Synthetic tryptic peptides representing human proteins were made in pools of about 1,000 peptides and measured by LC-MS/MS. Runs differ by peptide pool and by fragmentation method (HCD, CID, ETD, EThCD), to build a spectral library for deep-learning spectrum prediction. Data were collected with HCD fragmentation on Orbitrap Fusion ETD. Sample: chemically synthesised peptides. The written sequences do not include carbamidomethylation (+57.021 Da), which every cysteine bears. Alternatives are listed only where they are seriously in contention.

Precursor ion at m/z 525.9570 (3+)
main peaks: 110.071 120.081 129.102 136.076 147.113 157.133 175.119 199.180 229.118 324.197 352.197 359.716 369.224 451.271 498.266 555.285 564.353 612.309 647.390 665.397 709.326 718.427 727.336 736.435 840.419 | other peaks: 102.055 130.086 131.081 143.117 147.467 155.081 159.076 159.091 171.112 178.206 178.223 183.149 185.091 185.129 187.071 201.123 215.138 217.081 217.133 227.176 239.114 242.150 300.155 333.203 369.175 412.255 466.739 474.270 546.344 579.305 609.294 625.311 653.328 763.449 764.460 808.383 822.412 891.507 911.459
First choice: HTLVLTALDGGEPPR (very strong)
Modified residues: none
Formula: C69H114N20O22
Theoretical neutral mass: 1574.8417 Da
Explained intensity: 72%
Backbone bonds with an ion: 12 of 14
Precursor neutral mass: 1574.849 Da
Specificity: one end was not made by the enzyme
Peaks accounted for: y7+ (727.34); y6+ (612.31); y3+ (369.22); b7+ (736.44); b6-H2O+ (647.39); b7-H2O+ (718.43); b7-H2O++ (359.72); immonium H (110.07); b5+ (564.35); b4+ (451.27); y5+ (555.29); y8+ (840.42); y1+ (175.12); y4+ (498.27); b3+ (352.20); b6+ (665.40); internal-AL-CO (157.13); y7-H2O+ (709.33); internal-LD (229.12); internal-LD-CO (201.12); internal-TL (215.14); b6++ (333.20); y9+ (911.46); immonium E (102.06); internal-GE (187.07); internal-AL (185.13); internal-GE-CO (159.08); y8-H2O+ (822.41); b2+ (239.11); internal-ALD (300.16); b4-H2O++ (217.13); b5-H2O+ (546.34)